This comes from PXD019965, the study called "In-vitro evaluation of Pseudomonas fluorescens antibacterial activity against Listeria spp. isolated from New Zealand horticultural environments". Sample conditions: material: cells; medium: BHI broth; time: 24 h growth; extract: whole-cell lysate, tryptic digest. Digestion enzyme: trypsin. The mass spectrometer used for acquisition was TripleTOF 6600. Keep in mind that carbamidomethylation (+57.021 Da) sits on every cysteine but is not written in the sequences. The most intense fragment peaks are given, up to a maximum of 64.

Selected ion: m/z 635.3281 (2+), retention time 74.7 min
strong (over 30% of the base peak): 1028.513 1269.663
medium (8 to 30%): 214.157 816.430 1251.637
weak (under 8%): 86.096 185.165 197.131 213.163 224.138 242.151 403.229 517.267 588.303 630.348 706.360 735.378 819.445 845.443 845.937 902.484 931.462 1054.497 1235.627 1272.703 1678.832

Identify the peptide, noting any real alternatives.
QIPDWNIEVR
Reliability: strong

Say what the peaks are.
403.229 -> y3, 630.348 -> y5, 816.430 -> y6, 931.462 -> y7, 1028.513 -> y8, 242.151 -> b2, 224.138 -> b2-18, 214.157 -> a2, 1269.663 -> prec, 86.096 -> L/I immonium

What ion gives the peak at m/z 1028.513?
The ion y8 accounts for m/z 1028.513: the last 8 residues (PDWNIEVR), charge 1+.

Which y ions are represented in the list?
y3, y5, y6, y7 and y8.

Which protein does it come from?
Putative pterin-4-alpha-carbinolamine dehydratase (Pfl01_1498, Q3KG65), residues 30 to 39.

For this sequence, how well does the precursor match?
We calculate m/z 635.3329, so the error is -7.6 ppm.